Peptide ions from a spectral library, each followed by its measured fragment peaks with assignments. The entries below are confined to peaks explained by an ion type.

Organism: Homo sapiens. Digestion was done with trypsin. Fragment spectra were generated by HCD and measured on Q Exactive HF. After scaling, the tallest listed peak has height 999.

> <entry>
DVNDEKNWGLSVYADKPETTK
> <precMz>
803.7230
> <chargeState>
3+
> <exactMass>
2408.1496
129.102 [385] y1-H2O,
130.086 [113] y1-NH3,
136.076 [369] immonium Y,
147.113 [134] y1,
159.092 [113] immonium W,
187.108 [999] a2,
207.112 [42] int YA-CO,
215.103 [310] b2,
226.156 [39] int KP,
230.077 [89] int ND,
230.150 [43] y2-H2O,
235.109 [41] int YA,
240.134 [93] int EK-H2O,
244.131 [62] int DK,
248.160 [105] y2,
258.146 [66] int EK,
301.129 [62] int NW,
328.151 [68] int PET,
329.144 [104] b3,
349.207 [74] y3,
350.133 [66] int YAD,
352.199 [75] y6^2+,
358.150 [44] int NWG,
359.118 [58] int NDE,
444.175 [92] b4,
445.233 [106] y8^2+,
526.767 [321] y9^2+,
529.728 [83] b9^2+,
557.294 [109] y5-H2O,
573.214 [62] b5,
575.304 [776] y5,
619.819 [110] y11^2+,
620.779 [97] b11-H2O^2+,
703.399 [392] y6,
789.389 [58] y14-NH3^2+,
815.351 [80] b7,
818.426 [342] y7,
889.460 [534] y8,
918.969 [84] y16^2+,
973.435 [54] a8,
1001.432 [50] b8,
1034.502 [61] y9-H2O,
1035.505 [71] y9-NH3,
1041.010 [68] y18^2+,
1052.526 [751] y9,
1058.455 [180] b9,
1151.601 [199] y10,
1220.620 [76] y11-H2O,
1238.632 [210] y11,
1240.565 [151] b11-H2O,
1258.573 [64] b11,
1708.852 [50] y15
Reliability: confident, 99%

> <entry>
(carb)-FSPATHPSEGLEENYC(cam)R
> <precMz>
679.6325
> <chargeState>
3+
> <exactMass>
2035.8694
120.081 [999] immonium F,
133.043 [67] immonium C(cam),
136.076 [219] immonium Y,
143.117 [57] int GL-CO,
157.097 [66] int SP-CO,
163.086 [672] a1,
167.081 [36] int SP-H2O,
169.097 [53] int PA,
171.113 [40] int GL,
175.119 [260] y1,
185.093 [90] int SP,
191.081 [436] b1,
211.118 [57] int TH-CO,
239.113 [121] int TH,
250.120 [35] a2,
270.145 [43] int PAT,
278.114 [83] b2,
318.121 [53] y2-NH3,
335.148 [91] y2,
407.204 [152] int PATH,
498.213 [100] y3,
612.255 [231] y4,
677.291 [63] y11^2+,
723.288 [39] y5-H2O,
741.299 [273] y5,
745.820 [38] y12^2+,
746.322 [48] y12^2+ 13C,
796.346 [34] y13^2+,
852.334 [48] y6-H2O,
853.321 [51] y6-NH3,
870.340 [223] y6,
923.909 [68] y16^2+,
924.409 [94] y16^2+ 13C,
983.425 [48] y7,
1040.444 [123] y8,
1169.486 [53] y9,
1256.520 [76] y10,
1336.551 [42] y11-NH3,
1353.571 [606] y11
Reliability: probable, 90%

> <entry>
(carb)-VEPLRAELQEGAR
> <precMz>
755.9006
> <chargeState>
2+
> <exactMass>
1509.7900
143.081 [183] b1,
157.108 [75] y1-H2O,
158.092 [96] y1-NH3,
175.119 [299] y1,
272.124 [67] b2,
286.150 [68] y3-NH3,
303.177 [412] y3,
432.217 [51] y4,
611.830 [233] y11-NH3^2+,
620.344 [699] y11^2+,
638.359 [52] b5,
673.362 [166] y6,
684.865 [36] y12^2+,
746.890 [84] p-H2O^2+,
747.388 [999] p-NH3^2+,
802.402 [93] y7,
838.435 [90] b7,
873.443 [216] y8,
951.519 [67] b8,
1012.512 [96] y9-NH3,
1079.577 [67] b9,
1125.593 [62] y10-NH3,
1180.636 [54] a10,
1191.593 [36] b10-NH3,
1208.625 [162] b10,
1222.653 [246] y11-NH3,
1265.658 [43] b11,
1308.686 [74] a12,
1336.683 [72] b12
Reliability: probable, 85%